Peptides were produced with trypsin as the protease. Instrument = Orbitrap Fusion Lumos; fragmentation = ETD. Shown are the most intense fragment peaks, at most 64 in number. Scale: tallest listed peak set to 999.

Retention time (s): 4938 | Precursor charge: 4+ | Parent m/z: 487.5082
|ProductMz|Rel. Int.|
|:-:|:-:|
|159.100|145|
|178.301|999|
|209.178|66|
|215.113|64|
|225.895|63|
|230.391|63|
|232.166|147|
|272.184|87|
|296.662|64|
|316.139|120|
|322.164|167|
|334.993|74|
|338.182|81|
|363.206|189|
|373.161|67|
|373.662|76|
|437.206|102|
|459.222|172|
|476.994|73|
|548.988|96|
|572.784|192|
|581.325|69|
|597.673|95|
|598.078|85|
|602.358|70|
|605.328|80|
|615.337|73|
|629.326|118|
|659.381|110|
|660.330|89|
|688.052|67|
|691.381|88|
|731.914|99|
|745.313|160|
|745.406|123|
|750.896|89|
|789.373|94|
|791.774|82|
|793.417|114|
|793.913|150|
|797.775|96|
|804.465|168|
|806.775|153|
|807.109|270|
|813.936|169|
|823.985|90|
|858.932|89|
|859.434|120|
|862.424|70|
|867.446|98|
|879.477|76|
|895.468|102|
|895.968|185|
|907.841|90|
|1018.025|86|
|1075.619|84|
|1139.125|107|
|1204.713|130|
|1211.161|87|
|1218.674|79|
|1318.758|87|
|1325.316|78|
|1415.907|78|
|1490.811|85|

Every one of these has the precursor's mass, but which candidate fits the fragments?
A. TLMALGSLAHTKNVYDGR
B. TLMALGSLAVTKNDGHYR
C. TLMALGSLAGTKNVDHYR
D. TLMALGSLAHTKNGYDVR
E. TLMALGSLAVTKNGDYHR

TLMALGSLAVTKNDGHYR, listed as B.

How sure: firm, 99%
Annotated peaks: 572.784 z10++, 363.206 c3, 895.968 c17++ iso1, 459.222 z3, 813.936 c16++, 804.465 c8, 322.164 z2, 745.313 z6, 793.913 z15++ iso1, 232.166 c2, 159.100 z1, 745.406 c15++, 859.434 z16++ iso1, 316.139 z5++, 629.326 z11++, 793.417 z15++, 659.381 c13++, 895.468 c17++, 437.206 z7++, 858.932 z16++, 691.381 c7, 1075.619 c11, 338.182 y2, 602.358 c12++, 373.161 z6++